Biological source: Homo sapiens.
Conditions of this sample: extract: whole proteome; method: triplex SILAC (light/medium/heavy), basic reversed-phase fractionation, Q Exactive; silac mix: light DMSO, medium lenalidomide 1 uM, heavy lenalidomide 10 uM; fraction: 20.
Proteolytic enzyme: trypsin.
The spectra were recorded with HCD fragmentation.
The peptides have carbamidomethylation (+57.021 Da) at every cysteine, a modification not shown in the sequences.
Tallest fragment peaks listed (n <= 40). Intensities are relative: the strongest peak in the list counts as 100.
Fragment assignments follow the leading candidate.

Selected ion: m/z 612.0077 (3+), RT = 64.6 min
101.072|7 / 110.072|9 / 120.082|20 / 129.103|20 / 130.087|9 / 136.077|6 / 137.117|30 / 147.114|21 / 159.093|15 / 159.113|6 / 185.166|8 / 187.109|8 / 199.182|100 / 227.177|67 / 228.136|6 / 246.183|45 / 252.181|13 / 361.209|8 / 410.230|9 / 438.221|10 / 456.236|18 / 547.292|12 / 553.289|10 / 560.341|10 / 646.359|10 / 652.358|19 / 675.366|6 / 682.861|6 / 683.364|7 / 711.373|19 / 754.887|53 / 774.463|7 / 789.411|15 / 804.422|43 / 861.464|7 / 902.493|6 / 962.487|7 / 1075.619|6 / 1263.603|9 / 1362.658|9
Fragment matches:
* 147.114 = y1
* 246.183 = y2
* 361.209 = y3
* 547.292 = y4
* 646.359 = y5
* 774.463 = y6
* 1075.619 = y9
* 682.861 = y12(2+)
* 711.373 = y13(2+)
* 754.887 = y14(2+)
* 804.422 = y15(2+)
* 227.177 = b2
* 129.103 = y1-18
* 130.087 = y1-17
* 199.182 = a2
* 159.113 = internal VS-28
* 187.109 = internal VS
* 159.093 = immonium W
* 683.364 = y12(2+) 13C
Call: LLVSGSSDSTLKVWDVK
Probability: 0.99
Formula: C82H136N20O27 | Calculated mass: 1832.9884 Da | Precursor mass error: +7.0 ppm | Intensity explained: 66% | Source protein: Notchless protein homolog 1 (NLE1, Q9NVX2) | Residues: 428-444 | Organism: Homo sapiens